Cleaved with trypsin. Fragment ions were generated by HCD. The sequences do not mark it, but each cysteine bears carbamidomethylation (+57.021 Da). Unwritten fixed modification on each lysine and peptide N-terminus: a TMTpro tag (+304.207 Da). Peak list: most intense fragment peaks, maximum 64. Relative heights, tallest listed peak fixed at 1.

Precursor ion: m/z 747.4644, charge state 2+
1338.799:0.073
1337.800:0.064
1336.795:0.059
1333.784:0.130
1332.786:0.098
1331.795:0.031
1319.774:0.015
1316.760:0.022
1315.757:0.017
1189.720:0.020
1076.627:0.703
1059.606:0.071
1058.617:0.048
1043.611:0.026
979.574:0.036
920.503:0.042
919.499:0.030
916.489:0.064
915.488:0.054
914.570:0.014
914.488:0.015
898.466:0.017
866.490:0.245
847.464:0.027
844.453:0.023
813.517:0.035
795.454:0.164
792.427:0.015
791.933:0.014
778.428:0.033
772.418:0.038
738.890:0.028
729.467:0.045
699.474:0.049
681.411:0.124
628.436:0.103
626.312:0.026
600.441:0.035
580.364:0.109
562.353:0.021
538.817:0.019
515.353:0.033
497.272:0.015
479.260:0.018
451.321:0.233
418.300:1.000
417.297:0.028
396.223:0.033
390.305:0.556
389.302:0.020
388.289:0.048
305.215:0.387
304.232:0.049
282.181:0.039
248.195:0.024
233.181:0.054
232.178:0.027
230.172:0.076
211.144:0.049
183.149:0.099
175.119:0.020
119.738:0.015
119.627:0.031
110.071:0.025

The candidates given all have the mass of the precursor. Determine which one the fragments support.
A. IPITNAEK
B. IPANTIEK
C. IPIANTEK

Option C, IPIANTEK.

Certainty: 99%
Fragment assignments: internal PI-CO (183.149), internal PI (211.144), internal PIA (282.181), tag ion (305.215), a1 (390.305), internal PIAN (396.223), b1 (418.300), y1 (451.321), internal PIANT (497.272), b2 (515.353), y7++ (538.817), y2-H2O (562.353), y2 (580.364), a3 (600.441), internal PIANTE (626.312), b3 (628.436), y3 (681.411), b4 (699.474), y4-NH3 (778.428), y4 (795.454), b5 (813.517), y5 (866.490), b6 (914.570), y6 (979.574), b7 (1043.611), y7-H2O (1058.617), y7-NH3 (1059.606), y7 (1076.627)